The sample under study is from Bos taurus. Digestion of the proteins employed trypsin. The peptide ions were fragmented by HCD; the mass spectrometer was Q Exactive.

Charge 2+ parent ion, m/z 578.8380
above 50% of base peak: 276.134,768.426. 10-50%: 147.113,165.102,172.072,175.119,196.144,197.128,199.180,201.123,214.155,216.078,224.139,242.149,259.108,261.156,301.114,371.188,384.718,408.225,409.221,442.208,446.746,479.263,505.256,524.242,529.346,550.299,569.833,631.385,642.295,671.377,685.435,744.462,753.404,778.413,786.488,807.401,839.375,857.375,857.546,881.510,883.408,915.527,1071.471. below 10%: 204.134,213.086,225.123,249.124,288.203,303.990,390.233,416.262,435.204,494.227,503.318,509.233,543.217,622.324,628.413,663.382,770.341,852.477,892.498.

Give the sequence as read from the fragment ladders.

The neutral mass of the precursor (m/z 578.8380, 2+) is 1155.661 Da.

Beginning at water plus a proton (19.018), read the y ions from the C-terminus:
y1 175.119: +156.101 = R
y2 288.203: +113.084 = L/I
y3 416.262: +128.059 = Q
y4 529.346: +113.084 = L/I
y5 628.413: +99.067 = V
y6 685.435: +57.022 = G
y7 786.488: +101.053 = T
y8 915.527: +129.039 = E
Intact peptide (MH+) less the final y ion: 241.14 = possibly L/I + Q (order not shown)

Reading, N- to C-terminus: [gap 241.14]ETGVLQLR (unresolved stretches are given as masses). I and L are not distinguished.

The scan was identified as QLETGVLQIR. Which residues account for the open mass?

241.14: QL, 241.143 by calculation
Peptide mass: 1155.661 Da (calculated).

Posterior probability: 99%
Annotation: 175.12 y1 +R, 288.20 y2 +I, 416.26 y3 +Q, 529.35 y4 +L, 628.41 y5 +V, 685.44 y6 +G, 786.49 y7 +T, 915.53 y8 +E, 242.15 b2 +QL, 224.14 b2-H2O, 225.12 b2-NH3, 214.16 a2, 569.83 p-H2O^2+
Another precursor seems to contribute: FEEHVQSVDIAAFNK/3 at m/z 578.62, with 147.11 y1, 261.16 y2, 408.23 y3, 479.26 y4, 543.22 b4, 550.30 y5, 663.38 y6, 778.41 y7, 857.38 b7, 1071.47 b9